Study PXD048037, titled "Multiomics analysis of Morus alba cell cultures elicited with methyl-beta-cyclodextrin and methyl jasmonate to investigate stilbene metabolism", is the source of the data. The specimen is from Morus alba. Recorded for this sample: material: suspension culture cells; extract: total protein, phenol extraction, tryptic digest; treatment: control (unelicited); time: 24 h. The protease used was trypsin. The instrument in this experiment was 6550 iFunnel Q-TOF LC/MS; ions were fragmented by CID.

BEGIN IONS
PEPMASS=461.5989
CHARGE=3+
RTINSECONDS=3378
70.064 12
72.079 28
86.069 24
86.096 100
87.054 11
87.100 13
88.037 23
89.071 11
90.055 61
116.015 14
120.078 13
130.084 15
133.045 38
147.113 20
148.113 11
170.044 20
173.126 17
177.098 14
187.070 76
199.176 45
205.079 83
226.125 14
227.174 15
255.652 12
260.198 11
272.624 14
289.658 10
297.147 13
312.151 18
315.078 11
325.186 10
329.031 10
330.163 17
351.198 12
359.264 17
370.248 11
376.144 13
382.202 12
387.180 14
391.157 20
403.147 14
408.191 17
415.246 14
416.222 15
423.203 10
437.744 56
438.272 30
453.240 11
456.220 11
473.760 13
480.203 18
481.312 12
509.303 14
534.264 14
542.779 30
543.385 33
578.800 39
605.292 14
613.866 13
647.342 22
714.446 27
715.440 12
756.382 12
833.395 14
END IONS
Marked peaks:
70.06: imm. P
72.08: imm. V
86.10: imm. L/I
87.05: imm. N
87.10: imm. L/I iso1
147.11: y(1)
260.20: y(2)
325.19: b(4)
359.26: y(3)
437.74: y(8)^2+
438.27: b(5)
481.31: a(6)
509.30: b(6)
543.39: y(5)
714.45: y(7)
Proposed sequence: VGPALAC[Carbamidomethyl]GNAIVIK, almost certain
Modifications: carbamidomethylation on C7
Precursor mass error: -0.2 ppm
Explained intensity: 29%
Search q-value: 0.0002
Measured neutral mass: 1381.775 Da